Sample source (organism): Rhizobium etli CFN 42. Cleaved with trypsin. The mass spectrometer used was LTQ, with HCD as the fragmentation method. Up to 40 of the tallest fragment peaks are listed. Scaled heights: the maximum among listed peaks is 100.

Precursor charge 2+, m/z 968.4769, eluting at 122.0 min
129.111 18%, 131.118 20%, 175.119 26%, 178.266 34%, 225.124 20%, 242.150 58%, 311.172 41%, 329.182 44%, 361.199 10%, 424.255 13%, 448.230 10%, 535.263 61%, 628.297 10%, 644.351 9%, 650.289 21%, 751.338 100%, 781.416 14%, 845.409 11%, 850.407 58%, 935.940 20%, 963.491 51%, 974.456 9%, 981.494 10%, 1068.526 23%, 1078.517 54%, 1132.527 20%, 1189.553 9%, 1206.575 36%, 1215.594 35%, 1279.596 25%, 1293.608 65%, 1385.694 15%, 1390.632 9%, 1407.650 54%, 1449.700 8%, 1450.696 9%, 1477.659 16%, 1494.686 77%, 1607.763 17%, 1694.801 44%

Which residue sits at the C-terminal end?
Arginine, R.

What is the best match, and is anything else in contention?
LQSLSNSQDLVTDSSWR (confidence 99%)

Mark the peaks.
y1 (175.119), b2-NH3 (225.124), b2 (242.150), b3-H2O (311.172), b3 (329.182), y2 (361.199), b4-H2O (424.255), y3 (448.230), y4 (535.263), y5 (650.289), y6 (751.338), y7 (850.407), y8 (963.491), b10-H2O (1068.526), y9 (1078.517), y10-NH3 (1189.553), y10 (1206.575), y11 (1293.608), y12-NH3 (1390.632), y12 (1407.650), y13-NH3 (1477.659), y13 (1494.686), y14 (1607.763), y15 (1694.801)

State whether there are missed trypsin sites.
No missed sites.